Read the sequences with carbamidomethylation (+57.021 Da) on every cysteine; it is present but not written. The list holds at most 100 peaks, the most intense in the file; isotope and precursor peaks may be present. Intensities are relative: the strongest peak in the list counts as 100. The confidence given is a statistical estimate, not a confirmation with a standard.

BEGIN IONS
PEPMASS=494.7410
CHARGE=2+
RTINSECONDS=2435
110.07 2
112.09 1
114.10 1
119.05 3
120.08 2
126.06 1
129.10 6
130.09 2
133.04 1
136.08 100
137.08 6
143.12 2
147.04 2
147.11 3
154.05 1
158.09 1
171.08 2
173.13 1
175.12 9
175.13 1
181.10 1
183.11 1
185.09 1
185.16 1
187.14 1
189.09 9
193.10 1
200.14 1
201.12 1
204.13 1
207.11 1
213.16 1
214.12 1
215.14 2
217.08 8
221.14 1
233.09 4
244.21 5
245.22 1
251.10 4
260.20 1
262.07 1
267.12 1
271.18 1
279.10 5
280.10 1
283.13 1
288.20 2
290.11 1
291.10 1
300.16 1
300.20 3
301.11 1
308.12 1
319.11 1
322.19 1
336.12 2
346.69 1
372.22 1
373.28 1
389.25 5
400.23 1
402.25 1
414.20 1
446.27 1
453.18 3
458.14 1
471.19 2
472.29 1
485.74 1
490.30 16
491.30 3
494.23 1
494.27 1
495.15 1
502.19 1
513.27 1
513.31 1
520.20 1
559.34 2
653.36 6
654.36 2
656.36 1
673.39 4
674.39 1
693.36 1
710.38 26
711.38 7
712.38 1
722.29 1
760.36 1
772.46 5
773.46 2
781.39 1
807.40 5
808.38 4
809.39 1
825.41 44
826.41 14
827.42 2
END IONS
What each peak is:
y1 +R 175.12
y2 +L 288.20
y3 +T 389.25
y4 +T 490.30
y5 +Y 653.36
y6 +G 710.38
y7 +N(deam) 825.41
b2 +YN(deam) 279.10
b3 +G 336.12
y1-NH3 158.09
y2-NH3 271.18
y3-NH3 372.22
y4-H2O 472.29
y6-NH3 693.36
y6-H2O++ 346.69
y7-H2O 807.40
y7-NH3 808.38
b2-NH3 262.07
a2 251.10
a3 308.12
precursor-H2O++ 485.74
internal-TL-CO 187.14
internal-TL 215.14
imm(R-NH3) 112.09
imm(Y) 136.08
imm(Y) isotope 137.08
b2 isotope 280.10
y4 isotope 491.30
y5 isotope 654.36
y6 isotope 711.38
y6 2nd isotope 712.38
y7-NH3 isotope 809.39
y7 isotope 826.41
y7 2nd isotope 827.42
Assignment: YN(deam)GYTTLR
Confidence: very strong
Modified residues: deamidation on N2
Monoisotopic mass: 987.4662 Da
Precursor mass error: +1.3 ppm
Intensity explained: 72%
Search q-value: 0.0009
Taxon: Entamoeba histolytica
Measured neutral mass: 987.467 Da
Residues the ladder does not order: none

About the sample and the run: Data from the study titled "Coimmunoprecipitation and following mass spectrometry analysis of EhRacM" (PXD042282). Derived from Entamoeba histolytica HM-1:IMSS. Digested with trypsin. Recorded on Orbitrap Fusion Lumos.